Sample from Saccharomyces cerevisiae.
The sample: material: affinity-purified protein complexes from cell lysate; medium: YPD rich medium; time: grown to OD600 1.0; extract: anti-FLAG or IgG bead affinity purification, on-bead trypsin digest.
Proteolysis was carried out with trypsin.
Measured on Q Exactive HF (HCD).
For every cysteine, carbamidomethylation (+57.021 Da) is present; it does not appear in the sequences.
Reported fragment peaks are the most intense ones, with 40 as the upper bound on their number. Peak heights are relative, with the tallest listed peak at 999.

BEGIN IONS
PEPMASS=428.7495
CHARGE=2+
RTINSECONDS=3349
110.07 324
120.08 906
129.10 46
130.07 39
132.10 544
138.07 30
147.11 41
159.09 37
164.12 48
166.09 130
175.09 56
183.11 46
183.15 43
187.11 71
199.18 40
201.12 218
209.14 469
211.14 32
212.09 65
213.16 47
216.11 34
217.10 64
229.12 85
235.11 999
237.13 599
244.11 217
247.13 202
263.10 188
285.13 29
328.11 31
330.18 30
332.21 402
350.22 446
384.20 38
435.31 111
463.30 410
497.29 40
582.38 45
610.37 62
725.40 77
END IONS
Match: HVLIFDL (prob. 98%)
Mods: none
Formula: C42H65N9O10
Calculated monoisotopic mass: 855.4854 Da
Explained intensity: 81%
Bonds covered: 5 of 6
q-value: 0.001
Annotated peaks: 235.11 internal FD-CO; 120.08 immonium F; 237.13 b2; 132.10 y1; 209.14 a2; 350.22 b3; 463.30 b4; 332.21 b3-H2O; 110.07 immonium H; 247.13 y2; 263.10 internal FD; 435.31 a4; 229.12 y2-H2O; 725.40 b6; 610.37 b5; 213.16 internal VL; 582.38 a5